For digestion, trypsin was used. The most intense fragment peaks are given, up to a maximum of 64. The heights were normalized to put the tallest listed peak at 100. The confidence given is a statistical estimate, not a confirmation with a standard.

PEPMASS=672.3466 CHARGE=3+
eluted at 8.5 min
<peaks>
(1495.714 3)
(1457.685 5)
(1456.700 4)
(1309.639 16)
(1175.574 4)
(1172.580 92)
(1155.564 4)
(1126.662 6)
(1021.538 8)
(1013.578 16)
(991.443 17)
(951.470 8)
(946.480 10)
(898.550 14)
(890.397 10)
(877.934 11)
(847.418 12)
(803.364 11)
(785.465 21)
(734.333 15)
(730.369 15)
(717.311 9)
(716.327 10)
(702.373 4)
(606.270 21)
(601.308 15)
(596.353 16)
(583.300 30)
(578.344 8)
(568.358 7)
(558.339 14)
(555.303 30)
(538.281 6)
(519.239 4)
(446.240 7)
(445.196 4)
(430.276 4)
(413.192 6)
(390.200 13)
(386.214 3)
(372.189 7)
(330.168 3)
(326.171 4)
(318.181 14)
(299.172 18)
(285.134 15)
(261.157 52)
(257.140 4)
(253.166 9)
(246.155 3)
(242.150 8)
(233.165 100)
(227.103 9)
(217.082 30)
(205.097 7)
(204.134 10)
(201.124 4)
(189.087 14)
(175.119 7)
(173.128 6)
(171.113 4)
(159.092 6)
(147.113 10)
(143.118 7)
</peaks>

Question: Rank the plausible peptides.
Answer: IFGLQFHPEVIQSEEGGK
Conf.: high, 99%
Alternatives: none close

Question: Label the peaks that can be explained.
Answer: 233.165 a2, 1172.580 y11, 261.157 b2, 217.082 int. SE, 606.270 y6, 299.172 int. GLQ, 1309.639 y12, 285.134 int. FH, 734.333 y7, 189.087 int. SE-CO, 318.181 b3, 390.200 y4, 847.418 y8, 877.934 b15(2+), 716.327 y7-H2O, 946.480 y9, 147.113 y1, 204.134 y2, 717.311 y7-NH3, 227.103 int. PE, 951.470 y17(2+), 242.150 int. LQ, 372.189 y4-H2O, 446.240 int. FGLQ, 143.118 int. GL-CO, 205.097 int. FG, 413.192 int. QFH, 1456.700 y13, 257.140 int. FH-CO, 326.171 int. PEV, 1155.564 y11-NH3, 171.113 int. GL, 519.239 y5

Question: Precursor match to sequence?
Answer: Referenced to the computed m/z of 672.3459, the error is +1.0 ppm.